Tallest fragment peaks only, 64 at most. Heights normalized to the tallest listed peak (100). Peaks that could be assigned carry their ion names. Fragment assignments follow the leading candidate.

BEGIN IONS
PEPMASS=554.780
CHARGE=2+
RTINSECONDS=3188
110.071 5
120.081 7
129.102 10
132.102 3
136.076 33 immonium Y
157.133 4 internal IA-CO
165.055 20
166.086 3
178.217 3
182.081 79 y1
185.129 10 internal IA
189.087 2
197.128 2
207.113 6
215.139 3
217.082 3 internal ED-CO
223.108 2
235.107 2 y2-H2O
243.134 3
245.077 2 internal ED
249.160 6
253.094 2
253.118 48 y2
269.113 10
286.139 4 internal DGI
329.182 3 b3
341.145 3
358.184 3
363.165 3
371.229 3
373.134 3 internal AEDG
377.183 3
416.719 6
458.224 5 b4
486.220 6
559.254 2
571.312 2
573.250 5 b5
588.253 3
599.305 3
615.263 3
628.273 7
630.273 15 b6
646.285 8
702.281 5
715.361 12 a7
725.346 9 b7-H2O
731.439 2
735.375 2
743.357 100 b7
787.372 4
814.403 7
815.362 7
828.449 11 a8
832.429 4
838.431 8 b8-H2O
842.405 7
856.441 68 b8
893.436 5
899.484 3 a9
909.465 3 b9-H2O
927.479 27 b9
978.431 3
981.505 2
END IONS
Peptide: KEAEDGIIAY
Reliability: 0.99
Molecular formula: C49H77N11O18
Matched intensity: 70%
Backbone bonds with an ion: 7 of 9
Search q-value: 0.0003
From protein: Cold shock domain-containing protein E1 (CSDE1, O75534)
Protein's organism: Homo sapiens
Residues whose order the peaks leave open: K1-A3

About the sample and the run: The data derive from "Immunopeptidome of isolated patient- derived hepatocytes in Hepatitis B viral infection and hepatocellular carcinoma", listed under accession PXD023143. The biological source of the sample is Homo sapiens. Sample conditions: extract: HLA-I bound peptides (immunoprecipitation). Take into account that no protease digestion was applied to these peptides. Peptides were fragmented with HCD and the spectra were recorded on Orbitrap Fusion Lumos.